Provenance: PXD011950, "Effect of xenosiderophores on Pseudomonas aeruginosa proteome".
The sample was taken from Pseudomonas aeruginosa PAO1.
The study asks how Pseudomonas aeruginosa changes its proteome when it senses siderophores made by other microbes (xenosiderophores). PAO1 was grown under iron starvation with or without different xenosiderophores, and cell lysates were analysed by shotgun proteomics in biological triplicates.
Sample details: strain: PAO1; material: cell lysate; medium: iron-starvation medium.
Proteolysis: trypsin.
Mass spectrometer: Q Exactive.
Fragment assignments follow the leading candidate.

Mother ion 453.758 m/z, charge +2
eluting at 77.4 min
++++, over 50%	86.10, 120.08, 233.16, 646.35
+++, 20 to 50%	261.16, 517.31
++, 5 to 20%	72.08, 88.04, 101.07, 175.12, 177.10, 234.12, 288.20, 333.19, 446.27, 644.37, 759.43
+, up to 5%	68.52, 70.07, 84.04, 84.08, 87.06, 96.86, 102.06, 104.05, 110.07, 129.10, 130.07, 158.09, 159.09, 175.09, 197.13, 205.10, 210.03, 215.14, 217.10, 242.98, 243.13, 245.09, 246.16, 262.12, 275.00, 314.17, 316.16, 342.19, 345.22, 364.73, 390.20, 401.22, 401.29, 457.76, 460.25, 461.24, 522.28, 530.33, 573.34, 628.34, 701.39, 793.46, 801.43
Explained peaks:
imm. F 120.08
a2 233.16
imm. L/I 86.10
y6 646.35
y5 517.31
b2 261.16
y1 175.12
y3 333.19
y4 446.27
y7 759.43
int. LE-CO 215.14
imm. E-H2O 84.04
y6-H2O 628.34
b3 390.20
int. LE 243.13
y3-NH3 316.16
int. LEA 314.17
y1-NH3 158.09
imm. E 102.06
Candidates:
* FLEALGTR	99%
Calculated monoisotopic mass: 905.4971 Da | Matched intensity: 72% | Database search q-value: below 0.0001 | Source protein: DJ-1/PfpI domain-containing protein (PA4336, Q9HW65) | Organism: Pseudomonas aeruginosa | Order not shown by the fragments: G6-T7